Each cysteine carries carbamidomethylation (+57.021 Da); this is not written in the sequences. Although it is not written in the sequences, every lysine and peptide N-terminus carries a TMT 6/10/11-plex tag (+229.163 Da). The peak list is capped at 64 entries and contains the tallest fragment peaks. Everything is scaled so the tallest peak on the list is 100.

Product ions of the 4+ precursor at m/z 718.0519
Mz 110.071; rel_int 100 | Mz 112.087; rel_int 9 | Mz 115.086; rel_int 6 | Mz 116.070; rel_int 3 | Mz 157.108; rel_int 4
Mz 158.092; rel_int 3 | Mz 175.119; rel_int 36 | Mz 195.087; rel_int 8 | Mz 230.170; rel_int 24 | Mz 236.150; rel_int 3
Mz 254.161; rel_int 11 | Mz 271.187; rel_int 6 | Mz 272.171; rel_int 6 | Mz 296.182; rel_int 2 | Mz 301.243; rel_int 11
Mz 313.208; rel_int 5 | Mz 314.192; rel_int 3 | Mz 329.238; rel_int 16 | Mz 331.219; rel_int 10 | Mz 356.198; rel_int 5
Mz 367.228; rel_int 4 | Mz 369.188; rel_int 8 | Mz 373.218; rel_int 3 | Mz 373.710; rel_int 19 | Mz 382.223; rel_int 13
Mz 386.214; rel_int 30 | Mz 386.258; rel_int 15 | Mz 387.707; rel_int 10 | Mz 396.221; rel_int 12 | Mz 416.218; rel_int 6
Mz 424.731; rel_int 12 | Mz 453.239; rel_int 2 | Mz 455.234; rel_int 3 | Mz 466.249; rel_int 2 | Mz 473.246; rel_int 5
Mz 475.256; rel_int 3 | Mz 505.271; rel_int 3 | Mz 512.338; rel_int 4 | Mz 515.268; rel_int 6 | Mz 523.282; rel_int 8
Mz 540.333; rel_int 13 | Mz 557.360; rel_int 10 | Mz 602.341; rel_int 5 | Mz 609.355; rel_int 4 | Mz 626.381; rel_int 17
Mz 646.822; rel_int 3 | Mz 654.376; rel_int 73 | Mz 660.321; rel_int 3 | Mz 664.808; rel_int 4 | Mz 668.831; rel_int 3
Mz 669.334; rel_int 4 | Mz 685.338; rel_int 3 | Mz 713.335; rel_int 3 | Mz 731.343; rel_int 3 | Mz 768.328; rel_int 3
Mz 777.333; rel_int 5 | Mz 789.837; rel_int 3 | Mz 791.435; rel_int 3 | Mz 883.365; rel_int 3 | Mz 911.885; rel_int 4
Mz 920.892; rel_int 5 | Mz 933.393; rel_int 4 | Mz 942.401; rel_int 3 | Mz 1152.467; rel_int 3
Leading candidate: VGPGNHGTEGSGGERHS[Phospho]DTDS[Phospho]DRR - 30% or VGPGNHGTEGS[Phospho]GGERHSDTDS[Phospho]DRR - 30% or VGPGNHGT[Phospho]EGSGGERHSDTDS[Phospho]DRR - 25%
The fragments leave the site open.
What each peak is, assuming the first:
- Imm-H, 110.071
- Imm-R-17, 112.087
- y1-18, 157.108
- y1-17, 158.092
- y1, 175.119
- int. HG, 195.087
- whole tag, 230.170
- a1, 301.243
- y2-18, 313.208
- y2-17, 314.192
- b1, 329.238
- y2, 331.219
- b2, 386.258
- b6-17(2+), 387.707
- b6(2+), 396.221
- b7-17(2+), 416.218
- b7(2+), 424.731
- b8-18(2+), 466.249
- b8(2+), 475.256
- a4, 512.338
- y4-98, 515.268
- b4, 540.333
- a5, 626.381
- b5, 654.376
- b13(2+), 668.831
- b13(2+) 13C, 669.334
- y6-98, 731.343
- b6, 791.435

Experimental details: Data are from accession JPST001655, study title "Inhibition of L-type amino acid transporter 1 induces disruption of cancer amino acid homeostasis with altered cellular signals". The analysed material came from Homo sapiens. The digest was prepared with trypsin. The instrument in this experiment was Q Exactive.